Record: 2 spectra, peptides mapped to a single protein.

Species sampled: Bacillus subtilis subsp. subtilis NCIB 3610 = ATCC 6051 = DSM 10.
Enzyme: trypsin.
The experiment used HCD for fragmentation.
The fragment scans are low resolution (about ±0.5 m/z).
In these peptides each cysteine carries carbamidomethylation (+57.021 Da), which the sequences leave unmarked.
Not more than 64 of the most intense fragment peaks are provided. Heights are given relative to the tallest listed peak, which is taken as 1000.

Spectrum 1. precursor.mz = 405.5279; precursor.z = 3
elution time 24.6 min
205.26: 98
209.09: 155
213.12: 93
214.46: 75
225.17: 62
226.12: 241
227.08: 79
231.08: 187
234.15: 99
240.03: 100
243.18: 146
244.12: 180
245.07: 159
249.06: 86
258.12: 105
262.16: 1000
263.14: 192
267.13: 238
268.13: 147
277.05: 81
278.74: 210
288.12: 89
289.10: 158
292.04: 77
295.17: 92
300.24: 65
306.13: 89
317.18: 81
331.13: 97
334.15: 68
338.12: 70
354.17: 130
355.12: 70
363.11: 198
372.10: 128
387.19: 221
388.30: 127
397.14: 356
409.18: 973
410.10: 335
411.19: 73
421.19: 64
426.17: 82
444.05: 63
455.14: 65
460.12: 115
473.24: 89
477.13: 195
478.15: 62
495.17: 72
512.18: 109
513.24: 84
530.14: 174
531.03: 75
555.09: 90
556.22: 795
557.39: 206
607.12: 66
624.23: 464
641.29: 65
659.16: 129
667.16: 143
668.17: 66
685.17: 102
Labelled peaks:
m/z 262.16: y2
m/z 409.18: y3
m/z 556.22: y4
m/z 685.17: y5
m/z 243.18: b2
m/z 473.24: b4
m/z 530.14: b5
m/z 659.16: b6
m/z 477.13: b8 2+
m/z 244.12: y2-H2O
m/z 225.17: b2-H2O
m/z 226.12: b2-NH3
m/z 354.17: b3-H2O
m/z 455.14: b4-H2O
m/z 641.29: b6-H2O
m/z 372.10: b3 or y6 2+
m/z 410.10: y3 isotope
m/z 531.03: b5 isotope
m/z 557.39: y4 isotope
Best match: NKETGEFFDK (confidence 99%)

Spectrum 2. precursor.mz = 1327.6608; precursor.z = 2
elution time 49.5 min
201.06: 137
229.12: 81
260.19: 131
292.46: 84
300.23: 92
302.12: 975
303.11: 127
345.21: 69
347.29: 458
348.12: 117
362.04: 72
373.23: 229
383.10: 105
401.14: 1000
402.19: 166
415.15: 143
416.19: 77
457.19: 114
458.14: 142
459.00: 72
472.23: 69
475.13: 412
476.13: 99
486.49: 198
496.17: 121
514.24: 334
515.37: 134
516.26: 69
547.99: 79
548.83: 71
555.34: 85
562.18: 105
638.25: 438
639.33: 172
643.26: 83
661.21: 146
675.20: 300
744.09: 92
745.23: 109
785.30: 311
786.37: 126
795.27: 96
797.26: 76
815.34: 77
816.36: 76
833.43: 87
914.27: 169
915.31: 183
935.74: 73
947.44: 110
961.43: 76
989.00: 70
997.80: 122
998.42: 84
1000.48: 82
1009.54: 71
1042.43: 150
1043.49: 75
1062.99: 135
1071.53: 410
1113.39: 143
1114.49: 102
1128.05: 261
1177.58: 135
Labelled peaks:
m/z 260.19: y2
m/z 347.29: y3
m/z 475.13: y4
m/z 638.25: y5
m/z 785.30: y6
m/z 914.27: y7
m/z 1042.43: y8
m/z 1113.39: y9
m/z 302.12: b3
m/z 401.14: b4
m/z 514.24: b5
m/z 661.21: b6
m/z 833.43: b8
m/z 961.43: b9
m/z 457.19: y4-H2O
m/z 458.14: y4-NH3
m/z 383.10: b4-H2O
m/z 496.17: b5-H2O
m/z 643.26: b6-H2O
m/z 815.34: b8-H2O
m/z 373.23: a4
m/z 402.19: b4 isotope
m/z 476.13: y4 isotope
m/z 515.37: b5 isotope
m/z 639.33: y5 isotope
m/z 786.37: y6 isotope
m/z 1043.49: y8 isotope
m/z 1114.49: y9 isotope
Best match: TAEVIFTAQNHLESAQEFYQSIK (confidence 99%)

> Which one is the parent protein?
N-acetyl-S-(2-succino)cysteine monooxygenase (scmK, P54950).

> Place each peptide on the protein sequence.
NKETGEFFDK (175-184), TAEVIFTAQNHLESAQEFYQSIK (231-253).

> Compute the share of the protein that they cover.
The covered part amounts to 33 of 441 residues (7%).